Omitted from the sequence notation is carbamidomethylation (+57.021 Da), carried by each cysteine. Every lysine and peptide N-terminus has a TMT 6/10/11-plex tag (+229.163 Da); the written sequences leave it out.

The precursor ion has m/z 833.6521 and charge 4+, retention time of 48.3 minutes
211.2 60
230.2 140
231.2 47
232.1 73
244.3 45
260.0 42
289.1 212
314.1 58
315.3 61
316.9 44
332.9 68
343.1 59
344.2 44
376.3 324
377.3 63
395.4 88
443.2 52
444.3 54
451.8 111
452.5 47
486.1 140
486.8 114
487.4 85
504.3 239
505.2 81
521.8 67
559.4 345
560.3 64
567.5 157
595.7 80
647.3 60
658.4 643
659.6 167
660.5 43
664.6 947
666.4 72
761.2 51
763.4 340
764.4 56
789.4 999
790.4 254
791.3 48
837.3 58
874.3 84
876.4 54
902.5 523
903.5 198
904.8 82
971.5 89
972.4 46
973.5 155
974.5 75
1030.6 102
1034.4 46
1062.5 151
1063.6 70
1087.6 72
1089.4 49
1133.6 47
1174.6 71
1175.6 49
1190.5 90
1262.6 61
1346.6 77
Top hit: ITDVMICAGASGVSSCM(+15.99)GDSGGPLVCQK (almost certain, 99%)
Formula: C130[13C]8H233N35[15N]2O47S5
Calculated mass: 3330.5792 Da
Matched intensity: 67%
Bonds covered: 18 of 27
Source protein: Chymotrypsinogen B (Ctrb1, Q9CR35)
Species: Mus musculus
Residues whose order the peaks leave open: A10-M17, G18-D19, V25-C26
Explained peaks:
211.2 60 n/a
230.2 140 n/a
231.2 47 n/a
232.1 73 n/a
244.3 45 n/a
260.0 42 n/a
289.1 212 n/a
314.1 58 n/a
315.3 61 a1
316.9 44 n/a
332.9 68 n/a
343.1 59 b1
344.2 44 n/a
376.3 324 y1
377.3 63 y1 M+1
395.4 88 b5++
443.2 52 n/a
444.3 54 b2
451.8 111 b6++
452.5 47 n/a
486.1 140 n/a
486.8 114 n/a
487.4 85 y6++
504.3 239 y2
505.2 81 y2 M+1
521.8 67 n/a
559.4 345 b3
560.3 64 b3 M+1
567.5 157 b8++
595.7 80 b9++
647.3 60 y3-NH3
658.4 643 b4
659.6 167 b4 M+1
660.5 43 n/a
664.6 947 n/a
666.4 72 n/a
761.2 51 n/a
763.4 340 y4
764.4 56 y4 M+1
789.4 999 b5
790.4 254 b5 M+1
791.3 48 n/a
837.3 58 n/a
874.3 84 n/a
876.4 54 y5
902.5 523 b6
903.5 198 b6 M+1
904.8 82 n/a
971.5 89 n/a
972.4 46 n/a
973.5 155 y6
974.5 75 y6 M+1
1030.6 102 y7
1034.4 46 n/a
1062.5 151 b7
1063.6 70 b7 M+1
1087.6 72 y8
1089.4 49 n/a
1133.6 47 b8
1174.6 71 y9
1175.6 49 y9 M+1
1190.5 90 b9
1262.6 61 n/a
1346.6 77 y11

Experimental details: This sample is of Mus musculus origin. Mice were treated with chemotherapy (doxorubicin, cyclophosphamide and paclitaxel) to relate intestinal inflammation, gut microbiome changes and cognitive changes. Proteins were quantified in one TMT multiplex combining treated and control samples, split into basic-pH super-fractions. The protease here was trypsin. Measured on Orbitrap Eclipse. MS2 resolution: low (0.5 m/z tolerance).